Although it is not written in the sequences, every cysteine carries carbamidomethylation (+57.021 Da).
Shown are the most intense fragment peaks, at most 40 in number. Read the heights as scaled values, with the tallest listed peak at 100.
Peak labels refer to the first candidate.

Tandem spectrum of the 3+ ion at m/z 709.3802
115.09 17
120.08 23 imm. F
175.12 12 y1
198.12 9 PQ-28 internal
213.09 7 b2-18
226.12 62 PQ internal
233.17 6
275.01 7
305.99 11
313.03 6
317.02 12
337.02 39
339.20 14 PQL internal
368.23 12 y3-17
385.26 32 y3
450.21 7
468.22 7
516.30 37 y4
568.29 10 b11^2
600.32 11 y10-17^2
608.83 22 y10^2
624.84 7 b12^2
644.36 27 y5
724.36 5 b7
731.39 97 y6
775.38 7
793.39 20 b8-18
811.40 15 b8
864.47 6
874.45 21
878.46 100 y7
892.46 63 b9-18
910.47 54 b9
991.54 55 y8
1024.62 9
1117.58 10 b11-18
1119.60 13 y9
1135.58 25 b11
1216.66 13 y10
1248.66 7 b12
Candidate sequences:
1. Q[+0.9840]TLVSHGSVPQLFSQMPIR, probability 0.99
Formula: C94H152N26O28S
Precursor mass error: +9.3 ppm
Protein: DNA polymerase eta (POLH, Q9Y253)
Measured neutral mass: 2125.119 Da
Stretches of unproven order: Q1-G7, P17-I18

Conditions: Taxon: Homo sapiens. Protease used: trypsin. Precursor fragmentation: HCD.